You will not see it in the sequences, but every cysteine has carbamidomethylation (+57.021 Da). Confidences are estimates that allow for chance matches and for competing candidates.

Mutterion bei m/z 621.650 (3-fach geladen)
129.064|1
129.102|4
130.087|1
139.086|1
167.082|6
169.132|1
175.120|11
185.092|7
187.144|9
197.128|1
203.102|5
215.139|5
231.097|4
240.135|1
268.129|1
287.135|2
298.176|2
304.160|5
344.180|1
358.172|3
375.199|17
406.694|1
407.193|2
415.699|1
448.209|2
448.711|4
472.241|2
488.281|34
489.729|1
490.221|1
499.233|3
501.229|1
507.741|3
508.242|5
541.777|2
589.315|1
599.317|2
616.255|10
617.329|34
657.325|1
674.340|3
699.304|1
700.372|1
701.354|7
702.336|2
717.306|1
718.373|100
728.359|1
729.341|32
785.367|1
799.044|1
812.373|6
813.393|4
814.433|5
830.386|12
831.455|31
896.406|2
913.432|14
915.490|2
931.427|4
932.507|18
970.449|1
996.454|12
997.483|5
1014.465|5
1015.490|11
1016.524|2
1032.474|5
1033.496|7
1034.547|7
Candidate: AGEKDDLTTTLTELAER, probability 0.99
Calculated mass: 1861.9269 Da
Matched intensity: 79%
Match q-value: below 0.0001
Source protein: Uncharacterized protein (SMACR_03195, A0A8S9A3F4)
Taxon: Sordaria macrospora
Order not fixed by the main ion series: A1-G2, E3-D5
Fragment assignments:
129.064  b2
175.120  y1
185.092  b4-NH3++
187.144  internal LT-CO
197.128  internal LT-H2O
203.102  internal TT
215.139  internal LT
231.097  internal TE
287.135  y2-NH3
304.160  y2
344.180  internal LTE
358.172  y3-NH3
375.199  y3
406.694  b8-H2O++
415.699  b8++
472.241  internal KDDL
488.281  y4
501.229  b5
507.741  b10-H2O++
599.317  y5-H2O
616.255  b6
617.329  y5
701.354  y6-NH3
718.373  y6
729.341  b7
812.373  b8-H2O
814.433  y7-NH3
830.386  b8
831.455  y7
913.432  b9-H2O
915.490  y8-NH3
931.427  b9
932.507  y8
1014.465  b10-H2O
1016.524  y9-NH3
1032.474  b10

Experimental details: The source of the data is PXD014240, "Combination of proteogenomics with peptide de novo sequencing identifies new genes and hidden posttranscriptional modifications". The analysed material came from Sordaria macrospora. Sample conditions: strain: R19027 (wild type); genotype: wild type; genome: PRJNA391581; material: mycelium; time: 7 days; medium: BMM liquid medium; method: trypsin digestion, pH 8. Protease: trypsin.